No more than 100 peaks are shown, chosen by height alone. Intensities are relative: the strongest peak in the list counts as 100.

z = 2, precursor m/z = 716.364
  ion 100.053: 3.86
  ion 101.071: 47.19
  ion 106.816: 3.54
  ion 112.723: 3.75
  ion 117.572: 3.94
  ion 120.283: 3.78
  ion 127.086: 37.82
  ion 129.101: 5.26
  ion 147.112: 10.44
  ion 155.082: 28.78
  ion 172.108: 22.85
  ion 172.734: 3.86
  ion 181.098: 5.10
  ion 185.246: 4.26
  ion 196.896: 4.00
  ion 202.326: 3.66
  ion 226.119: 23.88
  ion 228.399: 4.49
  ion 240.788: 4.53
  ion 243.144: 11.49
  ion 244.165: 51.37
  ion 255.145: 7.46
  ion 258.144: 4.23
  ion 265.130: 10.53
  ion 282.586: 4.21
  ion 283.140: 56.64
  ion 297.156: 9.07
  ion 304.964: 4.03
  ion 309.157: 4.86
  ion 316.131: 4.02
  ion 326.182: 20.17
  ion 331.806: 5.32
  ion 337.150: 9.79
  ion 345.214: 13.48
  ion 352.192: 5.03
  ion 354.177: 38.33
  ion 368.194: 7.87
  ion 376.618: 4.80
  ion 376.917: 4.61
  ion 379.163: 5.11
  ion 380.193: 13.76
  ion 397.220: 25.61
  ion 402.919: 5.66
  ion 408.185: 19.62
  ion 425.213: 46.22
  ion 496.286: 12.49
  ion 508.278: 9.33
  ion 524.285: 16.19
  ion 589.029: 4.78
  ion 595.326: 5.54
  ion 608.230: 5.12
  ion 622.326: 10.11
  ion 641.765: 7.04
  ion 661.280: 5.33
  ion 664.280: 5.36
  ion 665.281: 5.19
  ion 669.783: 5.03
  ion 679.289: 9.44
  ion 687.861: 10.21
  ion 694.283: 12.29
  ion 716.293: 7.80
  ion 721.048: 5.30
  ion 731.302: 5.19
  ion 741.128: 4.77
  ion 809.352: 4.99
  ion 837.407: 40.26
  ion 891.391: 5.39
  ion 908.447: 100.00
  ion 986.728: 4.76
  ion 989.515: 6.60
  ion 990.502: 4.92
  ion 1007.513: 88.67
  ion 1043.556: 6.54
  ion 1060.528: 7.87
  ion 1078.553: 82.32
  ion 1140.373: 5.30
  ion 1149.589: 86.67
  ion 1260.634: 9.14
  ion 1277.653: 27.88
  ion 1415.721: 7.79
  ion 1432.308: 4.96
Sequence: GPQAAVASQNYTPK
Probability: 99%
Molecular formula: C62H98N18O21 | Calculated monoisotopic mass: 1430.7154 Da | Intensity explained: 79% | From protein: Synaptopodin-2 (SYNPO2, Q9UMS6) | Protein positions: 830-843 | Precursor neutral mass: 1430.713 Da | Order not fixed by the main ion series: S8-Q9
Fragment annotation: 101.071: immonium Q | 127.086: a2 | 129.101: y1-H2O | 147.112: y1 | 155.082: b2 | 226.119: int(PQ) | 244.165: y2 | 255.145: a3 | 258.144: int(VAS) | 265.130: b3-H2O | 283.140: b3 | 297.156: int(PQA) | 326.182: a4 | 337.150: b4-NH3 | 345.214: y3 | 354.177: b4 | 368.194: int(PQAA) | 379.163: int(NYT) | 397.220: a5 | 408.185: b5-NH3 | 425.213: b5 | 496.286: a6 | 508.278: y4 | 524.285: b6 | 595.326: b7 | 622.326: y5 | 687.861: y13++ | 837.407: y7 | 908.447: y8 | 989.515: y9-H2O | 990.502: y9-NH3 | 1007.513: y9 | 1060.528: y10-H2O | 1078.553: y10 | 1149.589: y11 | 1260.634: y12-NH3 | 1277.653: y12

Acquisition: Source species: Homo sapiens. Proteins were proteolysed with trypsin. Acquired with HCD fragmentation.